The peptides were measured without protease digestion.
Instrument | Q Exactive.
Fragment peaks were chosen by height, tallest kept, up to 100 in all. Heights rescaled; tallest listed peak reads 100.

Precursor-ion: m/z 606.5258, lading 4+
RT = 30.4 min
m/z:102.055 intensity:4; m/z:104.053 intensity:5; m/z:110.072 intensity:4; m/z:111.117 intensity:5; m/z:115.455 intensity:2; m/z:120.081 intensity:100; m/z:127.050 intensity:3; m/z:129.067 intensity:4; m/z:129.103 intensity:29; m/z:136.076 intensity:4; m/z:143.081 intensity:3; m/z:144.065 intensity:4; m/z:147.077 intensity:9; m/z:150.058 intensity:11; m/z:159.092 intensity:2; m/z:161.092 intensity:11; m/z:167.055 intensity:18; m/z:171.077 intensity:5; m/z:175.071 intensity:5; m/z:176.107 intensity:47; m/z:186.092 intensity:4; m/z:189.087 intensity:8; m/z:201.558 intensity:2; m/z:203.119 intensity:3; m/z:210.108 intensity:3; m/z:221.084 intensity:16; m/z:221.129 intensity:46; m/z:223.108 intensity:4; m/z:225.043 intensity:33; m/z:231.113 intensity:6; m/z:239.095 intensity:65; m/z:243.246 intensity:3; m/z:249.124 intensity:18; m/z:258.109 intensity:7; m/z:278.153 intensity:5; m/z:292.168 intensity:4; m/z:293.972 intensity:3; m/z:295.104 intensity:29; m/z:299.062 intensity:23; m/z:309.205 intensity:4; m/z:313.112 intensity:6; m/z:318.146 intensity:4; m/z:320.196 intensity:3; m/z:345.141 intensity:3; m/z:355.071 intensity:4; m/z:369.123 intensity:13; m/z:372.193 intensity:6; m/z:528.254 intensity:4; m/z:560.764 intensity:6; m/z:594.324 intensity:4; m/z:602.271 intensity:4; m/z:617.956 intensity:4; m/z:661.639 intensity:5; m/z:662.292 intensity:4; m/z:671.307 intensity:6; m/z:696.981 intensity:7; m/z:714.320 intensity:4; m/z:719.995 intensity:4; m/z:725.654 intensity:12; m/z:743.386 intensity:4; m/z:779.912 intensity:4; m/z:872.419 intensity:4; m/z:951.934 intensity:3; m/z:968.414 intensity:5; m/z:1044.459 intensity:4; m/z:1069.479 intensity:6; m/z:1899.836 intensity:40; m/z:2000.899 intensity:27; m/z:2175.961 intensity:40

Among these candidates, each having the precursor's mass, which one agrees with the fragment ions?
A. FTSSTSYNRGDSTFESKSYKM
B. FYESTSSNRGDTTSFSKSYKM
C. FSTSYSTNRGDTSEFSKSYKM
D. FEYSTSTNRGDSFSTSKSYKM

The answer is A. Matching the b and y ions to the spectrum gives 13 for A, 6 for B, 8 for C and 6 for D.

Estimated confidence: near certain
Interpreted peaks: 150.058 = y1, 278.153 = y2, 528.254 = y4, 743.386 = y6, 372.193 = y6²⁺, 872.419 = y7, 560.764 = y9²⁺, 1899.836 = y16, 2000.899 = y17, 725.654 = y19³⁺, 249.124 = b2, 1044.459 = b9, 661.639 = b18³⁺, 231.113 = b2-H2O, 318.146 = b3-H2O, 221.129 = a2, 602.271 = prec-NH3⁴⁺, 102.055 = immonium E, 104.053 = immonium M, 120.081 = immonium F, 136.076 = immonium Y